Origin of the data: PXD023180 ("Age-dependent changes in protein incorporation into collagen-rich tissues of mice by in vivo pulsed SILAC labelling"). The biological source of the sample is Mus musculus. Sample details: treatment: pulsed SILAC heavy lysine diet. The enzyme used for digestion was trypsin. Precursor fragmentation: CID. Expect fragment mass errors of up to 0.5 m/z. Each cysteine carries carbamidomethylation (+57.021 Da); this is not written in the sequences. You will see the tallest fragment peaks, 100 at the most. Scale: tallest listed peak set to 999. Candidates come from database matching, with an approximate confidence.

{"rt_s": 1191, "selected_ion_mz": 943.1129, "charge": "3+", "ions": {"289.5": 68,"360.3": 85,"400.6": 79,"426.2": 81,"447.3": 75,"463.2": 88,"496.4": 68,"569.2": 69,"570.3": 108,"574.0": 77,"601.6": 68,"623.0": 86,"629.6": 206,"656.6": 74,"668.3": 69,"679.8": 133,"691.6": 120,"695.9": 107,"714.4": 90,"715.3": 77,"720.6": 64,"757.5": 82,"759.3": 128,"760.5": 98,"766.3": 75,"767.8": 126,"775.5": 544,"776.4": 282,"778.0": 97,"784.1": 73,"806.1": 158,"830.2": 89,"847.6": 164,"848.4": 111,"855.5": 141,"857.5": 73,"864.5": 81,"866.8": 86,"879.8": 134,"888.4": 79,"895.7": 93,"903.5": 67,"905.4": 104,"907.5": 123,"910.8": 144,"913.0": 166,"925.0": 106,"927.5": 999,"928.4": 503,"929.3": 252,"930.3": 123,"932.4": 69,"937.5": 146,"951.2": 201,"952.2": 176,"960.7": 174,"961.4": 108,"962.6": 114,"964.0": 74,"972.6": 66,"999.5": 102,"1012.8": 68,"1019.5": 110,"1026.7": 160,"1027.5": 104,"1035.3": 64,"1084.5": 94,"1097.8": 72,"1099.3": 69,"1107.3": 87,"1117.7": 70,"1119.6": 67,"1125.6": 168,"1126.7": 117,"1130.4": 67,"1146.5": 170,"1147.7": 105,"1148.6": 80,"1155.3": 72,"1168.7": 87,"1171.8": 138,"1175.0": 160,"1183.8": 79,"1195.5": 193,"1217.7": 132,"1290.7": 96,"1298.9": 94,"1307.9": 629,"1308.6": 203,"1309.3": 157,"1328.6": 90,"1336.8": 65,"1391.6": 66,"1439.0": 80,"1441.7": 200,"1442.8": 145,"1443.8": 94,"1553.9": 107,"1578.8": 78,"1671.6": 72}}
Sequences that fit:
1) GRPQGTSQDSSRQPQAGQGQPSQ(deam)SGSGR | 35%
2) GRPQGTSQDSSRQPQAGQ(deam)GQPSQSGSGR | 30%
3) GRPQGTSQDSSRQPQAGQGQ(deam)PSQSGSGR | 15%
Precursor neutral mass: 2826.317 Da
Labelled peaks (best match):
| m/z | ion |
|---|---|
| 463.2 | y5 |
| 496.4 | b5 |
| 574.0 | y12 2+ |
| 629.6 | b12 2+ |
| 759.3 | y8-NH3 |
| 806.1 | b15 2+ |
| 907.5 | y18 2+ |
| 925.0 | b18-H2O 2+ |
| 927.5 | b9 |
| 928.4 | b9 isotope |
| 937.5 | precursor-H2O 3+ |
| 951.2 | y19 2+ |
| 961.4 | y10 |
| 962.6 | b19 2+ |
| 1026.7 | b20 2+ |
| 1084.5 | b11-NH3 |
| 1146.5 | y12 |
| 1195.5 | y24 2+ |
| 1217.7 | y13 or b24-H2O 2+ |
| 1298.9 | b26 2+ or y26-H2O 2+ |
| 1307.9 | y26 2+ |